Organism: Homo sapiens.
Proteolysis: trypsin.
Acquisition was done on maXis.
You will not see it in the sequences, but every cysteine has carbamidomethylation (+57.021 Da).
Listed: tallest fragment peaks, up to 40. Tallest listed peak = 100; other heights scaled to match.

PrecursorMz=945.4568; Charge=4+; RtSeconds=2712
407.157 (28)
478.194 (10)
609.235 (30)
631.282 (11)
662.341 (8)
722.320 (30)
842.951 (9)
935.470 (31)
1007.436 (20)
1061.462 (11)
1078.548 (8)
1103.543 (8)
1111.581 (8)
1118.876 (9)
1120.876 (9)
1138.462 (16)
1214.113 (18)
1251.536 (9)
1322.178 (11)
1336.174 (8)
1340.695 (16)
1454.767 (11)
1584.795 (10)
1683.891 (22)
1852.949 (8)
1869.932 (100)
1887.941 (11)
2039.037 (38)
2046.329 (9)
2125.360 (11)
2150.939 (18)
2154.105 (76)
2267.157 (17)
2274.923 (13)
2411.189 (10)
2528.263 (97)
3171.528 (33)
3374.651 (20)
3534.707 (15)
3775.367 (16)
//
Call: NEYAMIGNNMITCINGIWTELPMCVATHQLKR
Confidence in the match: fairly high, 90%
Calculated mass: 3777.7922 Da
Bond coverage: 13 of 31
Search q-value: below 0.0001
Source protein: Complement factor H-related protein 5 (CFHR5, Q9BXR6)
Order not fixed by the main ion series: N1-Y3, G7-N9, N15-I17, T19-L21, P22-R32
Fragment matches:
| m/z | ion |
|---|---|
| 407.157 | b3+ |
| 478.194 | b4+ |
| 609.235 | b5+ |
| 662.341 | y11-NH3++ |
| 722.320 | b6+ |
| 935.470 | y15++ |
| 1007.436 | b9+ |
| 1138.462 | b10+ |
| 1214.113 | y20++ |
| 1251.536 | b11+ |
| 1340.695 | y11+ |
| 1683.891 | y14+ |
| 1852.949 | y15-NH3+ |
| 1869.932 | y15+ |
| 2154.105 | y18+ |
| 2267.157 | y19+ |
| 2528.263 | y21+ |